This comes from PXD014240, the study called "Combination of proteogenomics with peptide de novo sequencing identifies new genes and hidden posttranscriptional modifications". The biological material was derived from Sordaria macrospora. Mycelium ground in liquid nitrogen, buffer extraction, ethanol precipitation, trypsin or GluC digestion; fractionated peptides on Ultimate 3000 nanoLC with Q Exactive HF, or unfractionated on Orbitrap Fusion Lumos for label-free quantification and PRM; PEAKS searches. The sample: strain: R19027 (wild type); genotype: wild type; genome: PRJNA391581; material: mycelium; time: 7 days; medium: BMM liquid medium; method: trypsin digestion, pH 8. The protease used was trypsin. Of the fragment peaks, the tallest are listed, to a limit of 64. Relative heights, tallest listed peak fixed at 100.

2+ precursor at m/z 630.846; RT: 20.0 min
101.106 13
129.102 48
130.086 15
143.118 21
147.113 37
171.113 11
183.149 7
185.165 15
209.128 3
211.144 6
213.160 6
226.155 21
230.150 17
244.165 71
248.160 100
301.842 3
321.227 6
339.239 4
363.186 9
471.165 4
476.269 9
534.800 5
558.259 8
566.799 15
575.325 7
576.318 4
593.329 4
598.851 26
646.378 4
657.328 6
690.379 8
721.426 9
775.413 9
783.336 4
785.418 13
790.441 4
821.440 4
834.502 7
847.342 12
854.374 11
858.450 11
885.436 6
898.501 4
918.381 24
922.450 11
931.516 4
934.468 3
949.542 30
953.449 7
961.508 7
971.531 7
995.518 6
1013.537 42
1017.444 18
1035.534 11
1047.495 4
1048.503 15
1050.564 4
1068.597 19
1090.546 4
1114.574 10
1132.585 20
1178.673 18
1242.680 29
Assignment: KPLM(ox)EAVLDTK (99%)
Mods: oxidation on M4
Molecular formula: C55H97N13O18S
Protein match: ATP-dependent 6-phosphofructokinase (SMACR_01314, A0A8S8ZWE2)
Protein's organism: Sordaria macrospora
Precursor neutral mass: 1259.677 Da
Annotated peaks:
101.106 13 a1
129.102 48 y1-H2O
130.086 15 y1-NH3
143.118 21 AV-CO internal
147.113 37 y1
171.113 11 AV internal
183.149 7 PL-CO internal
185.165 15 VL-CO internal
209.128 3 b2-NH3
211.144 6 PL internal
213.160 6 VL internal
226.155 21 b2
230.150 17 y2-H2O
244.165 71 unassigned
248.160 100 y2
301.842 3 unassigned
321.227 6 b3-H2O
339.239 4 b3
363.186 9 y3
471.165 4 unassigned
476.269 9 y4
534.800 5 y10-CH4SO^2
558.259 8 PLM(ox)EA internal
566.799 15 y10^2
575.325 7 unassigned
576.318 4 unassigned
593.329 4 unassigned
598.851 26 unassigned
646.378 4 y6
657.328 6 PLM(ox)EAV internal
690.379 8 unassigned
721.426 9 b7-CH4SO
775.413 9 y7
783.336 4 unassigned
785.418 13 b7
790.441 4 unassigned
821.440 4 unassigned
834.502 7 b8-CH4SO
847.342 12 unassigned
854.374 11 unassigned
858.450 11 y8-CH4SO
885.436 6 unassigned
898.501 4 b8
918.381 24 unassigned
922.450 11 y8
931.516 4 unassigned
934.468 3 unassigned
949.542 30 unassigned
953.449 7 unassigned
961.508 7 unassigned
971.531 7 y9-CH4SO
995.518 6 b9-H2O
1013.537 42 b9
1017.444 18 unassigned
1035.534 11 y9
1047.495 4 unassigned
1048.503 15 unassigned
1050.564 4 unassigned
1068.597 19 unassigned
1090.546 4 unassigned
1114.574 10 b10
1132.585 20 y10
1178.673 18 unassigned
1242.680 29 unassigned
Likely also present: M(ox)DAHYNVAVPK/2 at m/z 630.81, with 244.165 y2, 471.165 b4, 790.441 y7, 847.342 b7, 1017.444 b9